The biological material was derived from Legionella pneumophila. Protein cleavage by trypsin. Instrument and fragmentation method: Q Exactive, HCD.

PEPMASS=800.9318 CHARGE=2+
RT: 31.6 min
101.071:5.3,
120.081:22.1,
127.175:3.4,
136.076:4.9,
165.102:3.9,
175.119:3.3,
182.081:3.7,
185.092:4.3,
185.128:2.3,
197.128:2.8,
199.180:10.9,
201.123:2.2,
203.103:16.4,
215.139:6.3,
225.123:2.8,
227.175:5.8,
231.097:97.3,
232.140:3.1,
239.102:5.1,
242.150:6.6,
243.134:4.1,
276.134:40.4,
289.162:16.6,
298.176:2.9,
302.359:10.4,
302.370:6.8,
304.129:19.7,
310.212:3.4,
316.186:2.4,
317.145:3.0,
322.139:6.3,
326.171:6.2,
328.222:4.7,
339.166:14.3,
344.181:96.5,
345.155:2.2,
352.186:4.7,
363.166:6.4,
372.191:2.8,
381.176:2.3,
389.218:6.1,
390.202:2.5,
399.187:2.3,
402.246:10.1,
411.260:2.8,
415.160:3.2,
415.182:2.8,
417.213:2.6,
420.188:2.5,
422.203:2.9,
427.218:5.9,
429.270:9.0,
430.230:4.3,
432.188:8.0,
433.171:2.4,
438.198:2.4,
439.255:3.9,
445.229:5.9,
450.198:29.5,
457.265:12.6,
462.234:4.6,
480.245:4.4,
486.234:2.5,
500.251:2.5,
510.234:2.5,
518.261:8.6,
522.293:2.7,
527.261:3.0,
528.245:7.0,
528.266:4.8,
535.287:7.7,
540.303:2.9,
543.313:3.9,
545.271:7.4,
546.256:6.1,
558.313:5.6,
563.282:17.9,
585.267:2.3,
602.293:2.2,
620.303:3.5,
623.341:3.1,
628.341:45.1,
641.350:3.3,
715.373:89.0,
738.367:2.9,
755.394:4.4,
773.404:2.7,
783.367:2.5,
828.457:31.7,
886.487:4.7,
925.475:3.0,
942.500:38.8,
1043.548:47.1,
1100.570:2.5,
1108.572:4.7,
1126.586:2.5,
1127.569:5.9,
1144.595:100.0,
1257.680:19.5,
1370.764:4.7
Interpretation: TELITTNISPEIGGR - 0.99
Modified residues: none
Calculated monoisotopic mass: 1599.8468 Da
Matched intensity: 68%
Cleavages seen: 12 of 14
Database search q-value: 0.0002
Neutral mass: 1599.849 Da
Termini: one end was not made by the enzyme
Stretches of unproven order: T1-E2, P10-E11
Fragment ions:
- y1, 175.119
- int SP, 185.092
- int IT-H2O, 197.128
- int LI-CO, 199.180
- int IS, 201.123
- a2, 203.103
- int IT, 215.139
- int EL-H2O, 225.123
- int LI, 227.175
- b2, 231.097
- y2, 232.140
- int EL, 243.134
- y3, 289.162
- int ISP, 298.176
- int LIT-H2O, 310.212
- a3, 316.186
- int TTN, 317.145
- b3-H2O, 326.171
- int LIT, 328.222
- b3, 344.181
- y4, 402.246
- int ISPE, 427.218
- a4, 429.270
- int ITTN, 430.230
- b4-H2O, 439.255
- b4, 457.265
- b5-H2O, 540.303
- b5, 558.313
- y6, 628.341
- b6-H2O, 641.350
- y7, 715.373
- b7-H2O, 755.394
- b7, 773.404
- y8, 828.457
- b8, 886.487
- y9-NH3, 925.475
- y9, 942.500
- y10, 1043.548
- y11-H2O, 1126.586
- y11-NH3, 1127.569
- y11, 1144.595
- y12, 1257.680
- y13, 1370.764